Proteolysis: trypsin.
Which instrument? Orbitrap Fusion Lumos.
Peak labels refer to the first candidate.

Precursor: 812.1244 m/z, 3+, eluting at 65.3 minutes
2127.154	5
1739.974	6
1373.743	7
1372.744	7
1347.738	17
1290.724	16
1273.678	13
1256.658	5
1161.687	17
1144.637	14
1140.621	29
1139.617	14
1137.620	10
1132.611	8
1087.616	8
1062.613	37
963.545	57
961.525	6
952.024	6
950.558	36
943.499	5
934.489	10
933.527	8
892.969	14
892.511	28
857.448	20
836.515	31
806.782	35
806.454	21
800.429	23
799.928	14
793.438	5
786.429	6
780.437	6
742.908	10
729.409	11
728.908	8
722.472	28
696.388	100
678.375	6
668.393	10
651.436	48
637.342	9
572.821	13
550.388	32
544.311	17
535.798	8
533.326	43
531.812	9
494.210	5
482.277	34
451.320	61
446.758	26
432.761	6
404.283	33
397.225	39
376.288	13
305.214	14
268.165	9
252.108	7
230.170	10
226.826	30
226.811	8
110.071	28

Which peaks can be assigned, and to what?
H immonium: 110.071
internal-HN: 252.108
internal-PVA: 268.165
tag ion: 305.214
a1: 376.288
b1: 404.283
y1: 451.320
b2: 533.326
y7-NH3²⁺: 535.798
y7²⁺: 544.311
y2: 550.388
y8²⁺: 572.821
y9²⁺: 637.342
y3: 651.436
a3: 668.393
b3-H2O: 678.375
b3: 696.388
y4: 722.472
b11²⁺: 742.908
b4: 793.438
b12²⁺: 799.928
b12²⁺+i: 800.429
prec-NH3³⁺: 806.454
prec-NH3³⁺+i: 806.782
y5: 836.515
b5: 892.511
y6-NH3: 933.527
y6: 950.558
b6: 963.545
b7: 1062.613
y7: 1087.616
y8: 1144.637
b8: 1161.687
y9-NH3: 1256.658
y9: 1273.678
b9: 1290.724
b10: 1347.738
y10: 1372.744
y10+i: 1373.743

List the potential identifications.
  (tmtpro)-VEYPVAVVEGHNNATVK(tmtpro) 99%

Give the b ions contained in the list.
b1, b2, b3, b4, b5, b6, b7, b8, b9, b10, b11 and b12.

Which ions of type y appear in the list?
y1, y2, y3, y4, y5, y6, y7, y8, y9 and y10.

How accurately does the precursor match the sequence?
Using the theoretical m/z of 812.1244, one obtains an error of 0.0 ppm.